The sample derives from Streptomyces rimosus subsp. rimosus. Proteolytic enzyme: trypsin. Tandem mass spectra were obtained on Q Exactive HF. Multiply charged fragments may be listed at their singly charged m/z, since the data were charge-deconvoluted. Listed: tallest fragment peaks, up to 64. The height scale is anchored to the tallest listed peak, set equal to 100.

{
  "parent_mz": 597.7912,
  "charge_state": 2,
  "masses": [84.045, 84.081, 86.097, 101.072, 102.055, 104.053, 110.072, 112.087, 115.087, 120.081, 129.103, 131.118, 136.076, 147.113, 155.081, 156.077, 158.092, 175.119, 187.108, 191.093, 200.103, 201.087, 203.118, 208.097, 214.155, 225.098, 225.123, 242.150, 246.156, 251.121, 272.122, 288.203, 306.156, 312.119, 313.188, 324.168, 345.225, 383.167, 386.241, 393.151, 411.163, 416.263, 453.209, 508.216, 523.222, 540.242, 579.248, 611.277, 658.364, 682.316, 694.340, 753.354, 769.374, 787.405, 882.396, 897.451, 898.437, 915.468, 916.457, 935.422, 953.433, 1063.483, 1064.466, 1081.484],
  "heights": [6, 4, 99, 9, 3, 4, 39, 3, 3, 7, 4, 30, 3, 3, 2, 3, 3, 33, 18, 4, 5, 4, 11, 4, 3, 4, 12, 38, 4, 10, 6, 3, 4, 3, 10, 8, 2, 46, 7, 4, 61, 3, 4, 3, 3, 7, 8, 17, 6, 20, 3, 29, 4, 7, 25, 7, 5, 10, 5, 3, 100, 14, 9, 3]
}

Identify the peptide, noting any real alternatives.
{"IQAEAAASYDR": 0.99}

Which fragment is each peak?
- y1, 175.12
- y3, 453.21
- y4, 540.24
- y5, 611.28
- y6, 682.32
- y7, 753.35
- y8, 882.40
- y9, 953.43
- y10, 1081.48
- b2, 242.15
- b3, 313.19
- y1-17, 158.09
- y9-18, 935.42
- y10-18, 1063.48
- y10-17, 1064.47
- b2-17, 225.12
- a2, 214.16
- int QA, 200.10
- int AE, 201.09
- int AEA, 272.12
- immonium E-18, 84.05
- immonium L/I, 86.10
- immonium Q, 101.07
- immonium E, 102.06
- immonium R-17, 112.09
- immonium Y, 136.08

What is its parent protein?
SPFH domain / Band 7 family protein (SRIMR7_17905, A0ABY3Z2F7), residues 289 to 299.

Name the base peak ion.
m/z 953.433 is y9: the last 9 residues (AEAAASYDR), charge 1+.